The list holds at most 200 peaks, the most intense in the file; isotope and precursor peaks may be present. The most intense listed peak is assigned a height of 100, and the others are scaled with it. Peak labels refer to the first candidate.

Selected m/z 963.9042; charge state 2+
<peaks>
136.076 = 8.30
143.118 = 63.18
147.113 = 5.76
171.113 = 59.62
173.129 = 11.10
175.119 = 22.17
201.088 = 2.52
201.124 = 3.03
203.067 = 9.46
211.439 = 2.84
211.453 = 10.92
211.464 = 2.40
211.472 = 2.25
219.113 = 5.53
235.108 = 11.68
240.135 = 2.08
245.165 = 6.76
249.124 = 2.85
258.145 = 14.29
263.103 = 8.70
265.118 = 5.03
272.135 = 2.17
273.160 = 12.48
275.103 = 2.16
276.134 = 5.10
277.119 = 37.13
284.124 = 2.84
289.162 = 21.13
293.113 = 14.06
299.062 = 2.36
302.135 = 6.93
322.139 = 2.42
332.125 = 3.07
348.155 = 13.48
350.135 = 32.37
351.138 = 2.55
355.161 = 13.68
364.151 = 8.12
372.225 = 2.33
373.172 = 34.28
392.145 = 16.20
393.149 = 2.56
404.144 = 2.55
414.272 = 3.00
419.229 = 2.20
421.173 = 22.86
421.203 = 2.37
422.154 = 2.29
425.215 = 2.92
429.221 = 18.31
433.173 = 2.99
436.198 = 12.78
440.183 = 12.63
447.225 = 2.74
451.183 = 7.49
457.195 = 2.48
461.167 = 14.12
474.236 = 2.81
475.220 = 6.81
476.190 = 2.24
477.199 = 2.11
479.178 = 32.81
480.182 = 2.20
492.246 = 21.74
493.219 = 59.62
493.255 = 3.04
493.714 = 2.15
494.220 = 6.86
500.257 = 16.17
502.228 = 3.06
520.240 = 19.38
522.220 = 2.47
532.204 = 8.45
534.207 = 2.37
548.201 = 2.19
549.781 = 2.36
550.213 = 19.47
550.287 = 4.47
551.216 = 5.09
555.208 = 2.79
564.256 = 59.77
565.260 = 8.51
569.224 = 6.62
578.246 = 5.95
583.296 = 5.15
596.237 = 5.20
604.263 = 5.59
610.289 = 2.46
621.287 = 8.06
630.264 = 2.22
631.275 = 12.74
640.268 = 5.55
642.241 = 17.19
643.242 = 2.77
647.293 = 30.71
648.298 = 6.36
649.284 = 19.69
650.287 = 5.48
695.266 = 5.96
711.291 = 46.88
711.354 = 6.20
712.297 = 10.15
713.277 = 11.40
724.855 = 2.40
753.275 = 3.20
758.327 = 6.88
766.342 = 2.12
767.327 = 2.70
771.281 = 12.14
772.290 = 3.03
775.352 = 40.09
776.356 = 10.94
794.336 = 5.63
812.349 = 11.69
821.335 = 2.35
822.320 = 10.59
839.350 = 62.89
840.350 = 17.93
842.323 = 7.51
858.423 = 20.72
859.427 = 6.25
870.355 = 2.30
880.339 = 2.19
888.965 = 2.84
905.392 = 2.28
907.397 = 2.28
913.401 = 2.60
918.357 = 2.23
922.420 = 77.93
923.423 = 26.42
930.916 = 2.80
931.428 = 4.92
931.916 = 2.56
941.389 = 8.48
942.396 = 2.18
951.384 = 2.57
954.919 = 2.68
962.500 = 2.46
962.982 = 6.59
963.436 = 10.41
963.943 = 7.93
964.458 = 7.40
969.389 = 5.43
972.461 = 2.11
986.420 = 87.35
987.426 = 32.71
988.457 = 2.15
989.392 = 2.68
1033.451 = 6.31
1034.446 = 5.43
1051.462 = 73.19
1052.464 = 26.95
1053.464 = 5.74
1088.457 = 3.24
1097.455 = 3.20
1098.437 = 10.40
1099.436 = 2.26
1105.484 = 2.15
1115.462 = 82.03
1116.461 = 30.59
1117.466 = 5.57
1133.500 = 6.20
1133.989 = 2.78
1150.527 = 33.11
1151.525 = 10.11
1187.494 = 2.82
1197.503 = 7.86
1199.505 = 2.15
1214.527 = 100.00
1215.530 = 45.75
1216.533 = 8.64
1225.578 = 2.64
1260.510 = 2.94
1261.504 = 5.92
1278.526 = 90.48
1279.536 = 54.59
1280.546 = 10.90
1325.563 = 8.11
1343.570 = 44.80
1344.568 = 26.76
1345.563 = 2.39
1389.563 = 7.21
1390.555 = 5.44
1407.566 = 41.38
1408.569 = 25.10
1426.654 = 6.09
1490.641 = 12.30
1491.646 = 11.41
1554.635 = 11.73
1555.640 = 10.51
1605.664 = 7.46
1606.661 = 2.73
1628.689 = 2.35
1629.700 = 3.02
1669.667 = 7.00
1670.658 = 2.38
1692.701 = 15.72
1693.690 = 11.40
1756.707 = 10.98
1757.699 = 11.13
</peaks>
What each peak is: 175.119 = y1 +R; 289.162 = y2 +N; 436.198 = y3 +M(ox); 493.219 = y4 +G; 564.256 = y5 +A; 711.291 = y6 +M(ox); 839.350 = y7 +Q; 986.420 = y8 +F; 493.714 = y8++; 1115.462 = y9 +E; 1278.526 = y10 +Y; 1407.566 = y11 +E; 1554.635 = y12 +F; 1669.667 = y13 +D; 1756.707 = y14 +S; 171.113 = b2 +AV; 258.145 = b3 +S; 373.172 = b4 +D; 520.240 = b5 +F; 649.284 = b6 +E; 812.349 = b7 +Y; 941.389 = b8 +E; 1088.457 = b9 +F; 272.135 = y2-NH3; 429.221 = y4-CH4SO; 476.190 = y4-NH3; 500.257 = y5-CH4SO; 647.293 = y6-CH4SO; 775.352 = y7-CH4SO; 822.320 = y7-NH3; 922.420 = y8-CH4SO; 969.389 = y8-NH3; 1051.462 = y9-CH4SO; 1097.455 = y9-H2O; 1098.437 = y9-NH3; 1214.527 = y10-CH4SO; 1260.510 = y10-H2O; 1261.504 = y10-NH3; 1343.570 = y11-CH4SO; 1389.563 = y11-H2O; 1490.641 = y12-CH4SO; 1605.664 = y13-CH4SO; 1692.701 = y14-CH4SO; 240.135 = b3-H2O; 355.161 = b4-H2O; 502.228 = b5-H2O; 631.275 = b6-H2O; 794.336 = b7-H2O; 143.118 = a2; 492.246 = a5; 621.287 = a6; 913.401 = a8; 203.067 = int SD; 235.108 = int DF-CO; 249.124 = int FE-CO; 263.103 = int DF; 265.118 = int EY-CO; 275.103 = int EY-H2O; 276.134 = int FQ; 277.119 = int FE; 284.124 = int VSD-H2O; 293.113 = int EY; 302.135 = int VSD; 332.125 = int SDF-H2O; 350.135 = int SDF; 392.145 = int DFE; 404.144 = int EYE-H2O; 422.154 = int EYE; 440.183 = int FEY; 479.178 = int SDFE; 555.208 = int DFEY; 569.224 = int FEYE; 136.076 = Imm-Y; 351.138 = int SDF isotope; 393.149 = int DFE isotope; 480.182 = int SDFE isotope; 494.220 = y4 isotope; 565.260 = y5 isotope; 648.298 = y6-CH4SO isotope; 650.287 = b6 isotope; 712.297 = y6 isotope; 776.356 = y7-CH4SO isotope; 840.350 = y7 isotope; 923.423 = y8-CH4SO isotope; 942.396 = b8 isotope; 987.426 = y8 isotope; 1052.464 = y9-CH4SO isotope; 1053.464 = y9-CH4SO 2nd isotope; 1099.436 = y9-NH3 isotope; 1116.461 = y9 isotope; 1117.466 = y9 2nd isotope; 1215.530 = y10-CH4SO isotope; 1216.533 = y10-CH4SO 2nd isotope; 1279.536 = y10 isotope; 1280.546 = y10 2nd isotope; 1344.568 = y11-CH4SO isotope; 1345.563 = y11-CH4SO 2nd isotope; 1390.555 = y11-H2O isotope; 1408.569 = y11 isotope; 1491.646 = y12-CH4SO isotope; 1555.640 = y12 isotope; 1606.661 = y13-CH4SO isotope; 1670.658 = y13 isotope; 1693.690 = y14-CH4SO isotope; 1757.699 = y14 isotope
Possible peptides:
1. AVSDFEYEFQM(ox)AGM(ox)NR (confidence 0.99)
Mods: oxidation on M11 and oxidation on M14
Chemical formula: C82H119N21O29S2
Calculated monoisotopic mass: 1925.7924 Da
Mass error: +0.8 ppm
Intensity explained: 79%
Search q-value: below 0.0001
Source protein: Phosphopantetheine adenylyltransferase (coaD, Q0KEQ3)

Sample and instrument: This one is from Cupriavidus necator H16. Sample conditions: strain: H16 (DSM 428); genome: GCA_000009285.2; material: whole cells; setting: chemostat steady state; medium: minimal medium, ammonium limitation (fructose carbon source); dilution rate: 0.25 per hour. Proteolytic enzyme: trypsin. Instrument used: Q Exactive HF. Fragmentation used: HCD.